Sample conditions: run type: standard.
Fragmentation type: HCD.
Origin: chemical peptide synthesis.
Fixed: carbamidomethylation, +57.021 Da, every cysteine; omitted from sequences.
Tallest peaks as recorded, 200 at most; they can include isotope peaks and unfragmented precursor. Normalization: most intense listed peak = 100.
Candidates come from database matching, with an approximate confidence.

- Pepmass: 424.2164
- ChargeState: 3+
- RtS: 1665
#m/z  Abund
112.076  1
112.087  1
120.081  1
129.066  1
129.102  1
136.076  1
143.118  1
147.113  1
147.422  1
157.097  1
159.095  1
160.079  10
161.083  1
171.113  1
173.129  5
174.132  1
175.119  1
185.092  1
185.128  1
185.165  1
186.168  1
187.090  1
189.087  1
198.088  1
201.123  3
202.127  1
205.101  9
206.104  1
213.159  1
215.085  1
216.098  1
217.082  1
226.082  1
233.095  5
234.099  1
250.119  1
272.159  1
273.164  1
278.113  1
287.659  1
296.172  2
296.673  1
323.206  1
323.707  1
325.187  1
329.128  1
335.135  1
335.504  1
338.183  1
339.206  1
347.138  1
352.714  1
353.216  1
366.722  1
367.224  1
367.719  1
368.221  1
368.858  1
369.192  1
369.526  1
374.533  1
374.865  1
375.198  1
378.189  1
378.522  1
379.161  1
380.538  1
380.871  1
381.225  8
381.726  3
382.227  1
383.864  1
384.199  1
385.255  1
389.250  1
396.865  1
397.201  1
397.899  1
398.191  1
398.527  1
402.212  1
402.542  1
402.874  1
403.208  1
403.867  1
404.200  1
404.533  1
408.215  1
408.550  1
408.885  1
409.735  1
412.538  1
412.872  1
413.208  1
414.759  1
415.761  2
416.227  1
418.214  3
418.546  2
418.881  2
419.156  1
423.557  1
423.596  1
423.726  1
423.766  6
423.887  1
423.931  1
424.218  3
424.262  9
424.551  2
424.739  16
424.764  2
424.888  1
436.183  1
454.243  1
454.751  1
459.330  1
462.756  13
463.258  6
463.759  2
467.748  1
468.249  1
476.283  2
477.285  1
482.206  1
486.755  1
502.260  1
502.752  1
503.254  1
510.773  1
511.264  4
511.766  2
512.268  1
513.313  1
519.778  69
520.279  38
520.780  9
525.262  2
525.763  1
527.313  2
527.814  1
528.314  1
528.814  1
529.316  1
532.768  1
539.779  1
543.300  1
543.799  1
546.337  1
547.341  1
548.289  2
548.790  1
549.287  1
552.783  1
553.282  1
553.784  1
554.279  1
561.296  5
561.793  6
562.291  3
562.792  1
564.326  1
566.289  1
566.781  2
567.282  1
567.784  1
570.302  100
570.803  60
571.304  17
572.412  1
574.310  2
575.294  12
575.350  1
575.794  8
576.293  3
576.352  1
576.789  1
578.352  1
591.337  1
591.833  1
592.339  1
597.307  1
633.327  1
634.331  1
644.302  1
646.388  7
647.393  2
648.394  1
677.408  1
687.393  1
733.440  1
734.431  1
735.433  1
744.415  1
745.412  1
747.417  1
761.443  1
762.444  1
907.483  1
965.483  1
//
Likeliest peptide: MTNYGLPRYR
Posterior probability: 99%
Runners-up: none found
Modifications: none
Elemental formula: C56H87N17O15S
Calculated mass: 1269.6288 Da
Mass error: -1.1 ppm
Explained intensity: 72%
Backbone bonds with an ion: 8 of 9
Observed mass: 1269.627 Da
Residues whose order the peaks leave open: P7-R8
Peak identities:
570.30: y9++
519.78: y8++
570.80: y9++ isotope
520.28: y8++ isotope
571.30: y9++ 2nd isotope
462.76: y7++
520.78: y8++ 2nd isotope
205.10: a2
381.23: y6++
463.26: y7++ isotope
561.79: y9-NH3++
233.10: b2
561.30: y9-H2O++
511.26: y8-NH3++
418.21: precursor-H2O+++
381.73: y6++ isotope
562.29: y9-NH3++ isotope
424.22: precursor+++
574.31: y4-NH3
418.55: precursor-H2O+++ isotope
511.77: y8-NH3++ isotope
424.55: precursor+++ isotope
296.17: y4++
418.88: precursor-H2O+++ 2nd isotope
463.76: y7++ 2nd isotope
175.12: y1
591.34: y4
250.12: int. NY-CO
744.42: y6-NH3
352.71: y5++
216.10: int. TN
329.13: b3-H2O
215.09: b2-H2O
562.79: y9-NH3++ 2nd isotope
347.14: b3
206.10: a2 isotope
335.14: int. NYG
278.11: int. NY
136.08: Imm-Y
761.44: y6
512.27: y8-NH3++ 2nd isotope
382.23: y6++ 2nd isotope
424.89: precursor+++ 2nd isotope
380.54: y9+++
745.41: y6-NH3 isotope
234.10: b2 isotope
198.09: int. TN-H2O
171.11: int. GL
907.48: y7-NH3
143.12: int. GL-CO
338.18: y2
762.44: y6 isotope
380.87: y9+++ isotope
454.24: y7-NH3++
592.34: y4 isotope
296.67: y4++ isotope
379.16: int. TNY
687.39: y5-NH3
436.18: int. TNYG
353.22: y5++ isotope
287.66: y4-NH3++
112.09: Imm-R-NH3